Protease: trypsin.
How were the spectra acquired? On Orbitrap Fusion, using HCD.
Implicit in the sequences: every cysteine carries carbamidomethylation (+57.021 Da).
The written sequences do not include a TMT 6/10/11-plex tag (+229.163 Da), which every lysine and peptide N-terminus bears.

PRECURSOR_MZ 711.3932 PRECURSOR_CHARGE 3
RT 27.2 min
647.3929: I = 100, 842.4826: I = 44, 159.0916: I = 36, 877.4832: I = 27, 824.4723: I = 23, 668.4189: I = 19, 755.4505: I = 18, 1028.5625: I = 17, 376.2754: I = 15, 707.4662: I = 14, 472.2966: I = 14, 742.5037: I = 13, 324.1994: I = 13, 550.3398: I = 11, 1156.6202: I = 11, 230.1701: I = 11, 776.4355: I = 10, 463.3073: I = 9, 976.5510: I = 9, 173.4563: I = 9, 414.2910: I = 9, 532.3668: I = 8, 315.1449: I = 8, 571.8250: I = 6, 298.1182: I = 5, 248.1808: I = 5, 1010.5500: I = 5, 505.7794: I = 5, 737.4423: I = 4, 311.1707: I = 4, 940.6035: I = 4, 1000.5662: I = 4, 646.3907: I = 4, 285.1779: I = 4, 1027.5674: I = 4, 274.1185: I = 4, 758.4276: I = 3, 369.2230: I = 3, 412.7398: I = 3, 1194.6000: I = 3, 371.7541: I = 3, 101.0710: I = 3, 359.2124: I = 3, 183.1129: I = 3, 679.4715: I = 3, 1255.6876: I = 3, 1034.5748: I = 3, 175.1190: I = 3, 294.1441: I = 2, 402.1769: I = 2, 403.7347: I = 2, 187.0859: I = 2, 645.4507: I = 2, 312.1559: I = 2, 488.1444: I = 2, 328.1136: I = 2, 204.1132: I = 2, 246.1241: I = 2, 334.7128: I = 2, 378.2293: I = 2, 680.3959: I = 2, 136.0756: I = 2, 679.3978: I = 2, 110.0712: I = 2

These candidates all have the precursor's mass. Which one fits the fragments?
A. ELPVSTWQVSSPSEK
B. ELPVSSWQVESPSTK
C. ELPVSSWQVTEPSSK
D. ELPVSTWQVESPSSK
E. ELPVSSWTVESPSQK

ELPVSSWQVTEPSSK (C).

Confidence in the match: 99%
Ions assigned: imm(Q) = 101.0710; imm(W) = 159.0916; intact tag = 230.1701; int(SW-CO) = 246.1241; int(SW) = 274.1185; int(WQ) = 315.1449; y4++ = 324.1994; b1 = 359.2124; y1 = 376.2754; int(SWQ) = 402.1769; y2 = 463.3073; b2 = 472.2966; y3 = 550.3398; y4 = 647.3929; b4 = 668.4189; b5-H2O = 737.4423; b5 = 755.4505; y5-H2O = 758.4276; y5 = 776.4355; b6-H2O = 824.4723; b6 = 842.4826; y6 = 877.4832; y7 = 976.5510; a7 = 1000.5662; b7-H2O = 1010.5500; b7 = 1028.5625; b8 = 1156.6202; b9 = 1255.6876